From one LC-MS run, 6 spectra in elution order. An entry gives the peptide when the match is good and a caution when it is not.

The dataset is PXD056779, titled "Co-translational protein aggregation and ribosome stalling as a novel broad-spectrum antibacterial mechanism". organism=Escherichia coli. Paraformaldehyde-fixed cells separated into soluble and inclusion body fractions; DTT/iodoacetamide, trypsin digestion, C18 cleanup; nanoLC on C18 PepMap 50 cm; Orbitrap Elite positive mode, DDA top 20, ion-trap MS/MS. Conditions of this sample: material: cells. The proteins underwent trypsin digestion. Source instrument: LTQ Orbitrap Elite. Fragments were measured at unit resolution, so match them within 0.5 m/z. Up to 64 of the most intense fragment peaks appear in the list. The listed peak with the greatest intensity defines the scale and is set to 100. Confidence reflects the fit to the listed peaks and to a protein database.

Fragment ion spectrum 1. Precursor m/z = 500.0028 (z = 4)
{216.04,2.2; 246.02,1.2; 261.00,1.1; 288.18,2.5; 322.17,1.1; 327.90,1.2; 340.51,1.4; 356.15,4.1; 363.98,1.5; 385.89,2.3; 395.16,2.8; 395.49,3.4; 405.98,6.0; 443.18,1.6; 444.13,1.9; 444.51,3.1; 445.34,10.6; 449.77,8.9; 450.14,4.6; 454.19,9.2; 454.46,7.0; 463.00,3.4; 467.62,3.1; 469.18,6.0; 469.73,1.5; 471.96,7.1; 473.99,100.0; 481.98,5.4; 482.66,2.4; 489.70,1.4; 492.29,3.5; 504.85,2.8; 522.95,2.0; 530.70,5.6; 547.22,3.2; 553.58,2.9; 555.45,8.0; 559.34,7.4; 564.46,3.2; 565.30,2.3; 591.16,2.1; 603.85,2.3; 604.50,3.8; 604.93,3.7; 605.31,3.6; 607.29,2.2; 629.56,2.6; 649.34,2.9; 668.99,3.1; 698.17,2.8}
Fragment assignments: -
Proposed peptides: unidentified

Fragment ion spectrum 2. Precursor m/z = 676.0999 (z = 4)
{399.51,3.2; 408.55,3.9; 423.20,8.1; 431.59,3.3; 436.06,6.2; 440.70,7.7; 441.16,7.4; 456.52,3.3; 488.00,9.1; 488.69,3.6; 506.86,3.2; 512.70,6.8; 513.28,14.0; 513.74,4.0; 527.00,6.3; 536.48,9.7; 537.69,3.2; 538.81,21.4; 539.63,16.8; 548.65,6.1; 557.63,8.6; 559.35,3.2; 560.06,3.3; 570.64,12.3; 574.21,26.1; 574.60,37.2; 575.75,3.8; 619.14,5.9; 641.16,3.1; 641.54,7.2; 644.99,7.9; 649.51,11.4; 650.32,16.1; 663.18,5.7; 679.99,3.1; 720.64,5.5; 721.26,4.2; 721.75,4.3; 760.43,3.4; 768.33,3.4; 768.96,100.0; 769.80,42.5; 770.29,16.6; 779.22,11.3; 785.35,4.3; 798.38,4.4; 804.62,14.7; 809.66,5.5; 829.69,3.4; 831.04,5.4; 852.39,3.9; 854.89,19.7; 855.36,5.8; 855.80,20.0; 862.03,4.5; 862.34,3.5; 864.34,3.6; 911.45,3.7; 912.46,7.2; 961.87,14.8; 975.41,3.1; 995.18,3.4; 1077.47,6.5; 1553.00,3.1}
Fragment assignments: 423.20 [b3], 536.48 [y15 3+], 760.43 [y7], 768.33 [y14 2+], 770.29 [b21 3+], 779.22 [b6], 854.89 [y16 2+], 862.34 [b7-H2O], 961.87 [y18 2+ or b17-H2O 2+], 975.41 [b8-H2O], 1077.47 [b9-NH3]
Proposed peptides:
#1 M(+15.99)FQQEVTITAPNGLHTRPAAQFVK at M+1 (0.75)
#2 something else (0.25)

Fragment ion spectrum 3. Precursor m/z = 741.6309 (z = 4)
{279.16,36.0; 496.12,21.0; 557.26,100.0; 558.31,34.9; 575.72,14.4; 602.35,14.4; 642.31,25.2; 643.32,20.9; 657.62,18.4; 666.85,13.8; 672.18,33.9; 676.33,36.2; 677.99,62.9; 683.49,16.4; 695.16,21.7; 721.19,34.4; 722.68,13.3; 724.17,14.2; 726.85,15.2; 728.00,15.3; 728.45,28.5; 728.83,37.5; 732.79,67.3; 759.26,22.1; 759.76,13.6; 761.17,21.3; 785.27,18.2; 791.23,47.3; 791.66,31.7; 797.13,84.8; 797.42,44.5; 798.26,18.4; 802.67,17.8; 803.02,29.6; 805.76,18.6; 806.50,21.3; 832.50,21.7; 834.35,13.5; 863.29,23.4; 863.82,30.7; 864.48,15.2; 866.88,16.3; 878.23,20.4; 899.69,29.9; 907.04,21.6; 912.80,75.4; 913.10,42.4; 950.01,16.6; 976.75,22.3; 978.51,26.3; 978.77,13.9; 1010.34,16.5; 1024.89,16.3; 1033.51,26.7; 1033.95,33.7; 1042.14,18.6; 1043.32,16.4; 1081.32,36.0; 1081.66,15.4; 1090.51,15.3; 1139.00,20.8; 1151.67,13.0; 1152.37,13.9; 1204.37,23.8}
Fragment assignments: 279.16 [y5 2+], 557.26 [y5], 642.31 [y11 2+], 672.18 [y6], 677.99 [y12 2+], 695.16 [b6 or y19 3+], 785.27 [y7], 803.02 [y22 3+ or b22 3+], 805.76 [b15 2+], 863.82 [y15 2+], 912.80 [y25 3+], 976.75 [b18 2+], 978.51 [y18 2+], 1042.14 [y19 2+], 1090.51 [b20 2+]
Proposed peptides:
#1 QVGLC(+57.02)HSVQGTAEELARDLNIDPATLR (0.99)
Modifications: carbamidomethylation on C5
Theoretical neutral mass: 2962.4931 Da
Explained intensity: 31%
Protein match: Alpha-galactosidase (melA, P06720)

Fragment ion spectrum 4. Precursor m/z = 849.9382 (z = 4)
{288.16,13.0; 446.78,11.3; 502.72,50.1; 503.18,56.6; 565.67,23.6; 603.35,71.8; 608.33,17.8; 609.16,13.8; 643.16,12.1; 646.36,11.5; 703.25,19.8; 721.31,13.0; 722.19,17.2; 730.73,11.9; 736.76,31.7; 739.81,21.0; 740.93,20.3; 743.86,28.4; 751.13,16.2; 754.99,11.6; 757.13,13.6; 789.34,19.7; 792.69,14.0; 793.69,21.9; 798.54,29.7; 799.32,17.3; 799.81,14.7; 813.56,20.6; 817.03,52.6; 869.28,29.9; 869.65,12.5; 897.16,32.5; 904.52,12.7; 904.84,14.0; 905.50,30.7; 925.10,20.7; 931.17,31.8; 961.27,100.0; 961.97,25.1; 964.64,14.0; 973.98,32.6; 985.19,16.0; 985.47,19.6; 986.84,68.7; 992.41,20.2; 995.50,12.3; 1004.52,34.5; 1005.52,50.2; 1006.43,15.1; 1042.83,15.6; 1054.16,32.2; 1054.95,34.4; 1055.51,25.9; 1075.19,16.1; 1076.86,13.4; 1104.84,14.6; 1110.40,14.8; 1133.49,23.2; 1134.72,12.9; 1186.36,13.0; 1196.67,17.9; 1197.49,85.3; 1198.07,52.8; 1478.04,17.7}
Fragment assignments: 503.18 [y9 2+], 603.35 [b16 3+], 608.33 [y5], 646.36 [y12 2+], 721.31 [y6], 736.76 [b19 3+], 798.54 [b21 3+], 961.97 [y17 2+], 1004.52 [y9], 1075.19 [b29 3+], 1133.49 [y10], 1197.49 [b21 2+]
Proposed peptides:
#1 IDIKPSREYASTIM(+15.99)NAIWTGEPSVIYGNVR (0.90)
Modifications: oxidation on M14
Theoretical neutral mass: 3395.7184 Da
Explained intensity: 25%
Protein match: Alpha-galactosidase (melA, P06720)

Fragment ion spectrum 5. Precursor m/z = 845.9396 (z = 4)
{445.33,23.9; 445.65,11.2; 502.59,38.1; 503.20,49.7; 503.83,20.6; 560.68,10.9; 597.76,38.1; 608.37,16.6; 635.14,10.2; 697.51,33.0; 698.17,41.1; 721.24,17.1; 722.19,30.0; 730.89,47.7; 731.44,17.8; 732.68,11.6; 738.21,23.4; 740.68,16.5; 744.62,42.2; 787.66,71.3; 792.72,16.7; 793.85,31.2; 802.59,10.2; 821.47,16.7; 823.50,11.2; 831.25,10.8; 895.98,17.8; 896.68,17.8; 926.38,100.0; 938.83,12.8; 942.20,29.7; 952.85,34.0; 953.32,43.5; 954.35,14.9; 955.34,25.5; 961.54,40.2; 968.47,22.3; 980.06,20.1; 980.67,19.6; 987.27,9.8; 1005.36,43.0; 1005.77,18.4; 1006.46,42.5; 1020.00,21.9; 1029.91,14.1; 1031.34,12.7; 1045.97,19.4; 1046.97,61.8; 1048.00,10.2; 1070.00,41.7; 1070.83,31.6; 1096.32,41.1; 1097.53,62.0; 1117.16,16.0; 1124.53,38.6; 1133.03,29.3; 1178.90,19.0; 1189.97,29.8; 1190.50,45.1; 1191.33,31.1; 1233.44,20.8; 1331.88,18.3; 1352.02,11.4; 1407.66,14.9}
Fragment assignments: 445.33 [y4], 597.76 [b16 3+], 608.37 [y5], 697.51 [b18 3+], 721.24 [y6], 738.21 [b13 2+], 895.98 [b16 2+], 952.85 [b17 2+], 1096.32 [b19 2+], 1124.53 [b20 2+], 1190.50 [y11], 1191.33 [y11 M+1], 1407.66 [y25 2+]
Proposed peptides:
#1 IDIKPSREYASTIMNAIWTGEPSVIYGNVR (0.90)
Modifications: none
Theoretical neutral mass: 3379.7235 Da
Explained intensity: 21%
Protein match: Alpha-galactosidase (melA, P06720)

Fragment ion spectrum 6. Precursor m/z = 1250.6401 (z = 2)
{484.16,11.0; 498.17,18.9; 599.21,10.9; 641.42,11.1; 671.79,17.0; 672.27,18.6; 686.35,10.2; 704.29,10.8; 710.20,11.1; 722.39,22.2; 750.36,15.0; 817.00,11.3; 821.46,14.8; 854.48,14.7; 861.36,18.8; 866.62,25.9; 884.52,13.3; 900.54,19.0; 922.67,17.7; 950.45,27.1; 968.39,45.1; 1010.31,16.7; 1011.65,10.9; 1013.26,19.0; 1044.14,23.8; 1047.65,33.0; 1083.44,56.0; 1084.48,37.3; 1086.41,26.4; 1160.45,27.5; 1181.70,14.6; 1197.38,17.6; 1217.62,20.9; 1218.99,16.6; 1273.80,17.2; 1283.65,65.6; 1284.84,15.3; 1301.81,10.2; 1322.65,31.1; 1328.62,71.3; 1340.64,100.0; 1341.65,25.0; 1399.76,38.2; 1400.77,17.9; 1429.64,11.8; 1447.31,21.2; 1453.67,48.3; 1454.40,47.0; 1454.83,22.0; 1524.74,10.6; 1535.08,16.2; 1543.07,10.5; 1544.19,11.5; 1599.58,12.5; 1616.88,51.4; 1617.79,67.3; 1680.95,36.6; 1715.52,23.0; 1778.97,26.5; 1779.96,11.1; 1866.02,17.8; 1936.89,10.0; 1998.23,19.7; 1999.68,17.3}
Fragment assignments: 672.27 [b7], 704.29 [y6-H2O], 722.39 [y6], 821.46 [y7], 866.62 [b9-H2O], 884.52 [b9], 950.45 [y8-H2O], 968.39 [y8], 1047.65 [b10], 1083.44 [y9], 1084.48 [y9 M+1], 1160.45 [b11], 1217.62 [b12], 1283.65 [y11], 1284.84 [y11 M+1], 1340.64 [y12], 1341.65 [y12 M+1], 1399.76 [b14-H2O], 1400.77 [b14-H2O M+1], 1453.67 [y13], 1616.88 [y14], 1778.97 [b17], 1779.96 [b17 M+1]
Proposed peptides:
#1 GSLVSDLIVYLGSIDFVMSDVDR (0.90)
Modifications: none
Theoretical neutral mass: 2499.2567 Da
Explained intensity: 48%
Protein match: NADH-quinone oxidoreductase subunit C/D (nuoC, Q8XCW9)